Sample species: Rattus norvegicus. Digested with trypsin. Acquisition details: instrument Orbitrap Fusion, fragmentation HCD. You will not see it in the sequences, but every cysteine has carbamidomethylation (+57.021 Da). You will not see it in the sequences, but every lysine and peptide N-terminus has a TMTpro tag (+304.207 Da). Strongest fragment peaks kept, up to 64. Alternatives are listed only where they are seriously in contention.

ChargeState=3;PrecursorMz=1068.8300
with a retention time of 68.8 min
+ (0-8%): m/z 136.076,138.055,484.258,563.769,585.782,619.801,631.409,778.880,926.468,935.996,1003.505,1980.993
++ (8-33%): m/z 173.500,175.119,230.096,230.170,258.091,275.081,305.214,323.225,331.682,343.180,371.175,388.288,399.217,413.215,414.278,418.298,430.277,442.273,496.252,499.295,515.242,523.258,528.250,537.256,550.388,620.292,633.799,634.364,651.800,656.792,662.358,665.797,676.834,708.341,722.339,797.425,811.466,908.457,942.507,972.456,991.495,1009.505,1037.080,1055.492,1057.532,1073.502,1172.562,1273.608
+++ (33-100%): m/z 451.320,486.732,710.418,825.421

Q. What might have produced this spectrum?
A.
#1 HGYYM(ox)TPCILTNCTDDMTCVK [0.99]

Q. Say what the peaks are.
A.
136.076: immonium Y
230.096: int PC-CO
258.091: int PC
275.081: int NC
305.214: tag ion
331.682: b3++
371.175: int PCI
413.215: b4++
414.278: a1+
442.273: b1+
451.320: y1+
484.258: int PCIL
486.732: b5++
499.295: b2+
528.250: b6-H2O++
537.256: b6++
550.388: y2+
585.782: b7++
634.364: a3+
656.792: b8-H2O++
662.358: b3+
665.797: b8++
710.418: y3+
722.339: b9++
778.880: b10++
797.425: a4+
811.466: y4+
825.421: b4+
908.457: b5-CH4SO+
942.507: y5+
972.456: b5+
1009.505: b6-CH4SO+
1055.492: b6-H2O+
1057.532: y6+
1073.502: b6+
1172.562: y7+
1273.608: y8+

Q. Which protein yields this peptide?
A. 4-trimethylaminobutyraldehyde dehydrogenase (Aldh9a1, Q9JLJ3), residues 369 to 389.

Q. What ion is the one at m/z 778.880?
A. m/z 778.880 = b10++; the first 10 residues (HGYYMTPCIL), charge 2+.

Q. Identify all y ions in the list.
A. y1, y2, y3, y4, y5, y6, y7 and y8.